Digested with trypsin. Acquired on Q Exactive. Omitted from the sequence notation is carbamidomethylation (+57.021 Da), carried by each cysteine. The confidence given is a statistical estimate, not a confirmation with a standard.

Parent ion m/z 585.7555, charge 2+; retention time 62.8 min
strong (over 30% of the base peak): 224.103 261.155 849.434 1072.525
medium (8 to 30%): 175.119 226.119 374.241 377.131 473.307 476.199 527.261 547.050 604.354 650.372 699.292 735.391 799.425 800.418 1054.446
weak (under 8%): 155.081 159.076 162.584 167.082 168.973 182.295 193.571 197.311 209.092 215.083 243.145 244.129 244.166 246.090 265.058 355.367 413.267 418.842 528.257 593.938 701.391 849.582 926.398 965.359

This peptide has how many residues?
10 residues long.

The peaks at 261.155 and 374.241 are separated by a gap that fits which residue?
Observed difference: 113.086. Matching residue: leucine or isoleucine (L/I). Residue mass: 113.084.

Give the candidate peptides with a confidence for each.
S(ph)PGNMMVINK
Probability: 0.99

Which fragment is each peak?
155.08: int. PG
167.08: b2-H3PO4
224.10: b3-H3PO4
243.15: y2-H2O
244.13: y2-NH3
246.09: int. NM
261.16: y2
265.06: b2
374.24: y3
377.13: int. NMM
473.31: y4
476.20: int. NMMV
604.35: y5
699.29: b7-H3PO4
735.39: y6
849.43: y7

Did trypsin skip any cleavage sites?
No.